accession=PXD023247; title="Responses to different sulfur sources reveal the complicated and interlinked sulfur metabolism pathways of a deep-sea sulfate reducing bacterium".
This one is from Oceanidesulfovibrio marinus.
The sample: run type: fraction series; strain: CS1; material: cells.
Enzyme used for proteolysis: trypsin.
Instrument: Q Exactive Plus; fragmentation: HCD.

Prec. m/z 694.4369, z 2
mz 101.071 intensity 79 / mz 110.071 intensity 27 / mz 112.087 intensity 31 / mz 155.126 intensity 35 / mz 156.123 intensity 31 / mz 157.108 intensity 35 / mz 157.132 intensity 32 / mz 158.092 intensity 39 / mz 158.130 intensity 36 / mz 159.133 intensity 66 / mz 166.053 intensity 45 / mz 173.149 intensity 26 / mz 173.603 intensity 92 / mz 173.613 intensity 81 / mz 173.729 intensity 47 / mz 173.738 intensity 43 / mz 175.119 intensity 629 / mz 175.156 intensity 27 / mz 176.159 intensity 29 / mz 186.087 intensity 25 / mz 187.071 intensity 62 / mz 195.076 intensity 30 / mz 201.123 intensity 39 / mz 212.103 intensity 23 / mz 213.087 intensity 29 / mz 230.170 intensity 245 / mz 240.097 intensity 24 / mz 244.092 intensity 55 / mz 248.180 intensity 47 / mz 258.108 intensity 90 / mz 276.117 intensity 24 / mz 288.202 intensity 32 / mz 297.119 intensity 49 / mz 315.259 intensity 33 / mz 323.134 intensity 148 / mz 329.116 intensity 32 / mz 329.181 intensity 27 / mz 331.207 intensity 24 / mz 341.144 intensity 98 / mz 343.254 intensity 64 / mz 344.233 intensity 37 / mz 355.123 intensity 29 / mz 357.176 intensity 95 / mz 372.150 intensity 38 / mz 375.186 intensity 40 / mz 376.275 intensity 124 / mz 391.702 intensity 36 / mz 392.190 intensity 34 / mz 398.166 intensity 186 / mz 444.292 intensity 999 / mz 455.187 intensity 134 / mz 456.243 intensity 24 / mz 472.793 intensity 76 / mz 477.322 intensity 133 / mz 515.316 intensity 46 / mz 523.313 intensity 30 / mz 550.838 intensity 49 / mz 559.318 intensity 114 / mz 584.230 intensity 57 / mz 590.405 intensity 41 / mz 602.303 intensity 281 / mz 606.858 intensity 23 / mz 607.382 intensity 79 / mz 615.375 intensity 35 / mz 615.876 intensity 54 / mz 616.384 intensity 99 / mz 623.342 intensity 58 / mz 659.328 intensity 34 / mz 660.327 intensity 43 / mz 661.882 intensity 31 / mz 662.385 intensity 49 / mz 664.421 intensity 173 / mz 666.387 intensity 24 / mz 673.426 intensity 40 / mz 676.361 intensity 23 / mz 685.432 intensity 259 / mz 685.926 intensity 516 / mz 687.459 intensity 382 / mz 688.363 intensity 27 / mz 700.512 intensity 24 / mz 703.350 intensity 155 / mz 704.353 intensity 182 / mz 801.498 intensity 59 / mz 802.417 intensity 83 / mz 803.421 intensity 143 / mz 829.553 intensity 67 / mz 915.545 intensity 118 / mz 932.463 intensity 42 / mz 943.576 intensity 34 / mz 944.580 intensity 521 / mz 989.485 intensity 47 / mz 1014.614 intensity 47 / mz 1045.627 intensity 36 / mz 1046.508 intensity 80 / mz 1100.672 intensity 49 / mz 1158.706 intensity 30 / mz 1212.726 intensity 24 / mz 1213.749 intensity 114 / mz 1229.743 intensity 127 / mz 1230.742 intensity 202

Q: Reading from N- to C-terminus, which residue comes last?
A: Arginine [R].

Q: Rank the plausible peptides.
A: (tmt)-IK(tmt)EDGVLR
Est. probability: 99%

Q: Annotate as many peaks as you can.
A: 112.087: imm(R-NH3); 157.108: y1-H2O; 158.092: y1-NH3; 175.119: y1; 230.170: tag ion; 288.202: y2; 315.259: a1; 343.254: b1; 444.292: y4; 472.793: b4^2+; 523.313: y7^2+; 550.838: b6^2+; 559.318: y5; 607.382: b7^2+; 685.432: parent-H2O^2+; 685.926: parent-NH3^2+; 688.363: y6; 700.512: b2; 829.553: b3; 944.580: b4; 1045.627: y7; 1100.672: b6; 1213.749: b7

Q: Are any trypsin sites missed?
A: 1 (after K2).

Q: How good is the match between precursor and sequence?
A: theoretical_mz=694.4373; error=-0.6 ppm.